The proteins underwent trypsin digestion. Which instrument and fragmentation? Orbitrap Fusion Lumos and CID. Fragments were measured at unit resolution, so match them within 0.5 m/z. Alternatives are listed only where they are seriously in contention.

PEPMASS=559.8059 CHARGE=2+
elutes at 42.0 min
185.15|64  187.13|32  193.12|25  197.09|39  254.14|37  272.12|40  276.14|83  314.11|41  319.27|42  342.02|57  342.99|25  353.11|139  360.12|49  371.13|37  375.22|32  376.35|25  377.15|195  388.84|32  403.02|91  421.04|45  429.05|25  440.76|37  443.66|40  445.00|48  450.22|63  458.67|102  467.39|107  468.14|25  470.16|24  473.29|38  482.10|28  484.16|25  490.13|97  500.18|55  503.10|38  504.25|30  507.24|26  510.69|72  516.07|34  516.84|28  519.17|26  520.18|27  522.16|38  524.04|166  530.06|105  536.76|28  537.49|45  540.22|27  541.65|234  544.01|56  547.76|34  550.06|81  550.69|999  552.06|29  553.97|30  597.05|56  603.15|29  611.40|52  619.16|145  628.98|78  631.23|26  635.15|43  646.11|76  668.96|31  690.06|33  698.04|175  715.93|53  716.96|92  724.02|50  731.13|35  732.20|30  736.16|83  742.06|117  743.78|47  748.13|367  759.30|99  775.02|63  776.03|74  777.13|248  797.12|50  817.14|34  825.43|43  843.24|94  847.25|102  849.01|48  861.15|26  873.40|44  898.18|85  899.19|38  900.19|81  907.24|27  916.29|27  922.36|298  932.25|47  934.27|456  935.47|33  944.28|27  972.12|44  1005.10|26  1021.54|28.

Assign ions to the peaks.
y(2) 276.14; y(3) 377.15; y(4) 490.13; y(5) 619.16; y(6) 748.13; y(7) 847.25; y(8) 934.27; y(9)^2 524.04; b(4) 371.13; b(5) 500.18; b(8) 843.24; b(9) 944.28; y(6)-NH3 731.13; y(8)-H2O^2 458.67; b(4)-H2O 353.11; b(5)-H2O 482.10; precursor-H2O^2 550.69

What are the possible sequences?
ALSVEELTTR [99%]

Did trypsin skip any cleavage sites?
Missed sites: 0.

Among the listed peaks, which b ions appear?
b4, b5, b8 and b9.

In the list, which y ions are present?
y2, y3, y4, y5, y6, y7, y8 and y9.